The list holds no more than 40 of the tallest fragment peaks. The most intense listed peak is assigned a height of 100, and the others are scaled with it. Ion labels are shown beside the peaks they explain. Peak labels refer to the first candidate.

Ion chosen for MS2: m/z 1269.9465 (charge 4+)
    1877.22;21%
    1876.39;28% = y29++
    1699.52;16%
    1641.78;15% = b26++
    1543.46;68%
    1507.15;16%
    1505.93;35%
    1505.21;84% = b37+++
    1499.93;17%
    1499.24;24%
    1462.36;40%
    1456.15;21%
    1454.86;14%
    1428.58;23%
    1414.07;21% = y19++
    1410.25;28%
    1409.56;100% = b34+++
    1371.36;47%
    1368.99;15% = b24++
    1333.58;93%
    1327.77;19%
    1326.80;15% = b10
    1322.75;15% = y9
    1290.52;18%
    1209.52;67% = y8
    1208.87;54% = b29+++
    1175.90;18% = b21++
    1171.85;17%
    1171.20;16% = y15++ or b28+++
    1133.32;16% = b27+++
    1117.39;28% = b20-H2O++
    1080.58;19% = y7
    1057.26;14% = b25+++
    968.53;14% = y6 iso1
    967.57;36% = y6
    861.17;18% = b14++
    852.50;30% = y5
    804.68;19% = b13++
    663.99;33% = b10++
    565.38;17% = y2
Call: (+304.21)-AVDHINSTIAPALISSGLSVVEQEK(+304.21)LDNLMLELDGTENK(+304.21)
Reliability: 0.90
Modified residues: a TMTpro tag on the N-terminus, a TMTpro tag on K25 and a TMTpro tag on K39
Chemical formula: C203[13C]21H374N50[15N]6O73S
Precursor mass error: +0.9 ppm
Bonds covered: 16 of 38
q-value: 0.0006
Source protein: Gamma-enolase (ENO2, P09104)
Measured neutral mass: 5075.757 Da
Order taken from the database: A1-A10, P11-L13, S15-V20, E22-E24, N28-L29, G35-E37, N38-K39

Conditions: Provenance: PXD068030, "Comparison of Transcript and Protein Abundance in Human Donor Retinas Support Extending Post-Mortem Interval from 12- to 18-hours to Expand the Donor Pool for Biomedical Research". The specimen is from Homo sapiens. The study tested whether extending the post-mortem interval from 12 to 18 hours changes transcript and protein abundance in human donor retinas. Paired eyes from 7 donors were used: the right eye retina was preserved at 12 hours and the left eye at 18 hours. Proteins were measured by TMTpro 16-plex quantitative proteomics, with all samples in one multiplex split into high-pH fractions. Sample details: material: retina (macular punch inferior to fovea); mixed in multiplex: post-mortem interval 12 h and 18 h, 7 donors; fraction: high pH fraction 31% acetonitrile. Protein digestion was performed with trypsin. How were the spectra acquired? On Orbitrap Eclipse, using CID. Fragment m/z values are accurate only to about 0.5.